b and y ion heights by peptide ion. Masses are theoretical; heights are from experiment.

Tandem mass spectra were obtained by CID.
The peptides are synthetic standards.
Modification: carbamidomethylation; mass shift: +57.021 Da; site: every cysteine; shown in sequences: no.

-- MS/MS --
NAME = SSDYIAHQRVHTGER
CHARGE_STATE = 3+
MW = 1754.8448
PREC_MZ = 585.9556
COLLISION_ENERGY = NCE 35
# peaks
175.071; 4 b2,
175.119; 4 y1,
181.095; 1 y3 2+,
290.098; 12 b3,
300.148; 1 y5 2+,
304.162; 1 y2,
361.183; 2 y3,
427.733; 12 y7 2+,
453.162; 11 b4,
462.231; 6 y4,
560.292; 41 y9 2+,
566.246; 11 b5,
579.289; 3 b10 2+,
595.810; 100 y10 2+,
599.290; 7 y5,
637.283; 3 b6,
647.818; 3 b11 2+,
652.353; 41 y11 2+,
698.342; 7 b12 2+,
698.358; 7 y6,
726.853; 1 b13 2+,
733.884; 51 y12 2+,
774.342; 8 b7,
791.374; 92 b14 2+,
791.398; 92 y13 2+,
834.914; 8 y14 2+,
854.459; 1 y7,
902.400; 2 b8,
982.518; 1 y8,
1058.501; 1 b9,
1157.570; 1 b10,
1294.629; 1 b11

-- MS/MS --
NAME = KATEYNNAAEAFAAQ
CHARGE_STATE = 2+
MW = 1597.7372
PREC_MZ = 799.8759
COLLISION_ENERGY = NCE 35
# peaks
289.151; 12 y3,
301.187; 1 b3,
411.193; 1 b7 2+,
430.230; 3 b4,
436.219; 16 y4,
482.230; 1 b9 2+,
507.256; 14 y5,
546.751; 5 b10 2+,
582.270; 8 b11 2+,
593.293; 9 b5,
636.299; 16 y6,
655.804; 30 b12 2+,
691.323; 74 b13 2+,
707.336; 19 y7,
726.841; 100 b14 2+,
778.373; 8 y8,
821.379; 5 b7,
892.416; 23 y9,
963.453; 25 b9,
1006.459; 5 y10,
1092.496; 33 b10,
1163.533; 33 b11,
1169.522; 4 y11,
1298.565; 1 y12,
1310.601; 45 b12,
1381.638; 49 b13,
1399.612; 1 y13,
1452.675; 39 b14,
1470.650; 1 y14

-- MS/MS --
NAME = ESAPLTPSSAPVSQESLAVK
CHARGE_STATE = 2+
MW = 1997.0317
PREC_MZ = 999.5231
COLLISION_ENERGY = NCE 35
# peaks
288.119; 1 b3,
317.218; 1 y3,
385.172; 1 b4,
430.302; 1 y4,
498.256; 2 b5,
517.334; 2 y5,
529.298; 1 y10 2+,
599.304; 10 b6,
608.333; 1 y12 2+,
646.377; 2 y6,
651.849; 1 y13 2+,
696.356; 1 b7,
700.375; 7 y14 2+,
750.899; 6 y15 2+,
774.436; 1 y7,
783.388; 1 b8,
855.967; 96 y17 2+,
861.468; 7 y8,
870.420; 2 b9,
891.486; 19 y18 2+,
935.002; 1 y19 2+,
941.457; 8 b10,
960.536; 1 y9,
1038.510; 1 b11,
1057.589; 40 y10,
1128.626; 10 y11,
1137.579; 2 b12,
1215.658; 6 y12,
1224.611; 1 b13,
1302.690; 3 y13,
1352.669; 1 b14,
1399.743; 100 y14,
1481.712; 1 b15,
1500.790; 11 y15,
1568.744; 1 b16,
1613.875; 1 y16,
1681.828; 1 b17,
1710.927; 1 y17,
1752.865; 1 b18,
1781.964; 1 y18,
1851.933; 1 b19

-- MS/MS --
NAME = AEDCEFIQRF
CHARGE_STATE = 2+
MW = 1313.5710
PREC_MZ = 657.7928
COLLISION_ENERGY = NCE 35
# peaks
201.087; 3 b2,
316.114; 3 b3,
322.187; 13 y2,
420.224; 1 y6 2+,
450.246; 21 y3,
476.145; 4 b4,
500.239; 3 y7 2+,
557.753; 18 y8 2+,
563.330; 14 y4,
575.253; 100 b9 2+,
605.187; 6 b5,
622.274; 15 y9 2+,
710.398; 11 y5,
752.256; 8 b6,
839.441; 8 y6,
865.340; 14 b7,
993.398; 4 b8,
999.472; 5 y7,
1114.499; 6 y8,
1149.499; 9 b9

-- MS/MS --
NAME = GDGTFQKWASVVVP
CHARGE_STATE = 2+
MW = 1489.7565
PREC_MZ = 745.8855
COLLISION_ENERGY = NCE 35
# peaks
215.139; 1 y2,
230.077; 1 b3,
314.207; 1 y3,
331.125; 1 b4,
413.276; 1 y4,
443.263; 1 y8 2+,
478.193; 1 b5,
496.235; 1 b9 2+,
500.308; 1 y5,
507.293; 1 y9 2+,
539.751; 1 b10 2+,
571.345; 1 y6,
580.827; 1 y10 2+,
589.285; 5 b11 2+,
606.252; 1 b6,
631.351; 1 y11 2+,
638.820; 44 b12 2+,
659.861; 1 y12 2+,
688.354; 100 b13 2+,
717.375; 4 y13 2+,
734.347; 2 b7,
757.424; 1 y7,
885.519; 1 y8,
920.426; 1 b8,
991.463; 2 b9,
1013.578; 1 y9,
1078.495; 1 b10,
1160.646; 1 y10,
1177.564; 3 b11,
1261.694; 1 y11,
1276.632; 7 b12,
1375.700; 2 b13